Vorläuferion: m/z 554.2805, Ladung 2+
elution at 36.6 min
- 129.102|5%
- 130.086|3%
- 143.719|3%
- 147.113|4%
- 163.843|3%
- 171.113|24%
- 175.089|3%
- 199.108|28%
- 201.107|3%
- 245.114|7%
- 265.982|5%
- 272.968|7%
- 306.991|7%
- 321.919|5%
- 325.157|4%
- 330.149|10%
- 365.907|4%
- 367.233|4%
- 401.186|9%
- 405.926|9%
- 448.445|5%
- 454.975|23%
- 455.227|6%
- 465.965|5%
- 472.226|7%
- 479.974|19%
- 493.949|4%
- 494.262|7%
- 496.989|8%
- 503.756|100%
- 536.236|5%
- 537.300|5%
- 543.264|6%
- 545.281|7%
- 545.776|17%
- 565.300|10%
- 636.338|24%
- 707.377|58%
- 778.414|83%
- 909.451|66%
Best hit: TPMAAAAFAEK
Estimated probability: 0.99
Precursor mass error: +3.1 ppm
Matched intensity: 75%
Protein: PRELI domain containing protein 3B (PRELID3B, Q9Y3B1)
Species: Homo sapiens
Order taken from the database: F8-E10
Peak labels:
* 129.102 = y1-H2O
* 130.086 = y1-NH3
* 147.113 = y1
* 171.113 = a2
* 199.108 = b2
* 330.149 = b3
* 401.186 = b4
* 455.227 = y9 2+
* 472.226 = b5
* 494.262 = y4
* 503.756 = y10 2+
* 543.264 = b6
* 545.281 = prec-H2O 2+
* 565.300 = y5
* 636.338 = y6
* 707.377 = y7
* 778.414 = y8
* 909.451 = y9

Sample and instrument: Sample organism: Homo sapiens. Protease for the digest: trypsin. The peptide ions were fragmented by HCD.